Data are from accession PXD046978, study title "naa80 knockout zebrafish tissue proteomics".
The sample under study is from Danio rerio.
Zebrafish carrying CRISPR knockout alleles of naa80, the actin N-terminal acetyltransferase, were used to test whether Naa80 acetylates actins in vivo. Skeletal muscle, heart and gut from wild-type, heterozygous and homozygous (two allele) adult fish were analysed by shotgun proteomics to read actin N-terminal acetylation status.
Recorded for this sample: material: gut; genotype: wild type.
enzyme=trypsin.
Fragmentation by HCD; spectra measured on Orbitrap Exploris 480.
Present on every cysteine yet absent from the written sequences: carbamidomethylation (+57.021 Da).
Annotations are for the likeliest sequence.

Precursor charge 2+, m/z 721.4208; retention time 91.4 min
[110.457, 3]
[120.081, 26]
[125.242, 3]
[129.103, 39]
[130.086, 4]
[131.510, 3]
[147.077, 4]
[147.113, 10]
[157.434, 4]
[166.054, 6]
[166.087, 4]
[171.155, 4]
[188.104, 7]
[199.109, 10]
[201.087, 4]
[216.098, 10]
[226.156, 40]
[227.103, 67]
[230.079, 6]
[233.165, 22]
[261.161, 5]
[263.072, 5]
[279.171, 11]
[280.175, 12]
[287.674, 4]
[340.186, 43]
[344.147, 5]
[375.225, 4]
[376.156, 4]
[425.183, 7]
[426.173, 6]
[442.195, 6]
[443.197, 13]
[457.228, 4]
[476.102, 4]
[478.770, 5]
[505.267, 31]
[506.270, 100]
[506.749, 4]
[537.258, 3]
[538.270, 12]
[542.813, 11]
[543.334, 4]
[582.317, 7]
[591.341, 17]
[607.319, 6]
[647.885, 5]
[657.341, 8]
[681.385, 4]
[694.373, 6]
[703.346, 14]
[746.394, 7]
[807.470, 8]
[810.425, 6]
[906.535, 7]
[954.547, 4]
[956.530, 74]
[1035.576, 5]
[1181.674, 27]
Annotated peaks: y1+ at 147.113; y3+ at 375.225; y6+ at 746.394; y8+ at 956.530; y8++ at 478.770; y9++ at 542.813; y10+ at 1181.674; y10++ at 591.341; y11++ at 647.885; b2+ at 261.161; y1-H2O+ at 129.103; y1-NH3+ at 130.086; b7-H2O+ at 807.470; a2+ at 233.165; internal-PIE at 340.186; internal-PIEEI at 582.317; internal-PIEEIV at 681.385; internal-PKPIEE at 694.373; imm. F at 120.081
Likeliest peptide: FLPKPIEEIVEK, probability 0.99
Molecular formula: C69H112N14O19
Monoisotopic mass: 1440.8228 Da
Precursor mass error: +2.9 ppm
Bonds covered: 7 of 11
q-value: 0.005
Species: Danio rerio
Measured neutral mass: 1440.827 Da
Peptide ends: one end was not made by the enzyme